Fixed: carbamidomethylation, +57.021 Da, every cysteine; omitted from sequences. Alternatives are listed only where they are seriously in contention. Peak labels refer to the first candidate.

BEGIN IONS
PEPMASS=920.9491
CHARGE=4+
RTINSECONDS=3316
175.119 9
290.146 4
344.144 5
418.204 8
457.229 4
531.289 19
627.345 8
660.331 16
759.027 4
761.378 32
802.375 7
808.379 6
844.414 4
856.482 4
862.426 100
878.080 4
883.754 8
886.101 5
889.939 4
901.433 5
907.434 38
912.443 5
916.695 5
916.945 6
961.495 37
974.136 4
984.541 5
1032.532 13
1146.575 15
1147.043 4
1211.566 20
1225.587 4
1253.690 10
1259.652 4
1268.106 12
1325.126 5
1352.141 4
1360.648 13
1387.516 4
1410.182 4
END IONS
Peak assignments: 175.119 y1 +R, 290.146 y2 +D, 418.204 y3 +Q, 531.289 y4 +L, 660.331 y5 +E, 761.378 y6 +T, 862.426 y7 +T, 961.495 y8 +V, 1032.532 y9 +A, 1146.575 y10 +N, 1259.652 y11 +L, 344.144 b3 +VDE, 457.229 b4 +L, 856.482 b8, 984.541 b9 +Q, 1147.043 b20^2+, 1211.566 b21^2+ +E, 1268.106 b22^2+ +L, 1325.126 b23^2+ +N, 883.754 b23^3+, 1360.648 b24^2+ +A, 907.434 b24^3+, 1410.182 b25^2+ +V, 974.136 b26^3+ +T, 844.414 y7-18, 1352.141 b24-17^2+, 916.695 prec-17^4+, 916.945 prec-17^4+ 13C
Putative IDs:
* VDELKGTLQTM[Oxidation]M[Oxidation]AENIRDNTELNAVTTELQDR, 99%
Modified residues: oxidation on M11 and oxidation on M12; Intensity explained: 86%; Backbone bonds with an ion: 16 of 31; Protein's organism: Caenorhabditis elegans; Precursor neutral mass: 3679.767 Da; Residues the ladder does not order: V1-E3, K5-L8, T10-T20

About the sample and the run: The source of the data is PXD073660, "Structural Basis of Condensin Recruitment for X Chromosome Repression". The sample under study is from Caenorhabditis elegans. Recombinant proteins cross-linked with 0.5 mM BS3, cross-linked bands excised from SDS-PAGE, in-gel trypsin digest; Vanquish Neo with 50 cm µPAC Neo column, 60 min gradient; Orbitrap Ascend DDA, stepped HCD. Recorded for this sample: treatment: BS3 cross-linking; dose: 0.5 mM BS3; extract: in-gel trypsin digest of cross-linked bands. The digestion used trypsin. Instrument: Orbitrap Ascend.